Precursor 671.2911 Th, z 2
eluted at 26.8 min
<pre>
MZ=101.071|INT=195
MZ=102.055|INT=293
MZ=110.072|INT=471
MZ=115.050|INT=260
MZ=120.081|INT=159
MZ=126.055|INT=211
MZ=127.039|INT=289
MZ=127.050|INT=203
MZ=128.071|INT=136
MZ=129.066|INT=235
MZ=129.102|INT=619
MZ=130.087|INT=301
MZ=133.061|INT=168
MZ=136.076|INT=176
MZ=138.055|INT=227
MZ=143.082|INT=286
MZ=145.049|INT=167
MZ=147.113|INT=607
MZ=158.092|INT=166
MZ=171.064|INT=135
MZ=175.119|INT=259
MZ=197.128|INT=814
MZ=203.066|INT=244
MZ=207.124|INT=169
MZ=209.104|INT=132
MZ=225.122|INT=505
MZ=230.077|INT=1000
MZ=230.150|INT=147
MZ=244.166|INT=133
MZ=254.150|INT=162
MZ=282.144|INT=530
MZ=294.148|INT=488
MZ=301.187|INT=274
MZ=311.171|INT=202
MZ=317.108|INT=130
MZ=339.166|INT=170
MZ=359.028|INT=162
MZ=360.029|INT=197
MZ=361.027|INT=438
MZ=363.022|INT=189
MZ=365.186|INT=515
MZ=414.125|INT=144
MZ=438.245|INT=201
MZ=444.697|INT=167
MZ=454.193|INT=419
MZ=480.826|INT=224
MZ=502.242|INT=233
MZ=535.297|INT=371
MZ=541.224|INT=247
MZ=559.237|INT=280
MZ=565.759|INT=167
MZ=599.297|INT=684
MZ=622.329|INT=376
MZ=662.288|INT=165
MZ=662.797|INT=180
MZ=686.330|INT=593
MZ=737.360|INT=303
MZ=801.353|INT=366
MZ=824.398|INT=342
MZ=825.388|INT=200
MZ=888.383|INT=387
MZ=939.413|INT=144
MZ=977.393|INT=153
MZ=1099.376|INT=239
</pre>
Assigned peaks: 147.113 [y1], 294.148 [y2], 365.186 [y3], 502.242 [y4], 599.297 [y5], 686.330 [y6], 801.353 [y7], 888.383 [y8], 444.697 [y8²⁺], 559.237 [y11²⁺], 225.122 [b2], 282.144 [b3], 339.166 [b4], 454.193 [b5], 541.224 [b6], 977.393 [b10], 129.102 [y1-H2O], 130.087 [y1-NH3], 230.150 [y2-CH4SO], 301.187 [y3-CH4SO], 438.245 [y4-CH4SO], 535.297 [y5-CH4SO], 622.329 [y6-CH4SO], 737.360 [y7-CH4SO], 939.413 [y9-CH4SO], 197.128 [a2], 254.150 [a3], 311.171 [a4], 662.288 [precursor-H2O²⁺], 115.050 [GG internal], 203.066 [DS internal], 209.104 [HA internal], 230.077 [GGD internal], 317.108 [GGDS internal], 101.071 [Imm-Q], 110.072 [Imm-H]
Sequence: (pyro)-QIGGDSDSPHAM(ox)K
Match probability: 0.99
Formula: C54H84N16O22S; Theoretical neutral mass: 1340.5667 Da; Precursor mass error: +0.7 ppm; Share of listed intensity explained: 69%; Backbone bonds with an ion: 11 of 12; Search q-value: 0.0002; Precursor neutral mass: 1340.568 Da

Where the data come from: The sample under study is from Drosophila melanogaster. For digestion, trypsin was used. Fragmentation was carried out by HCD, with Q Exactive as the instrument.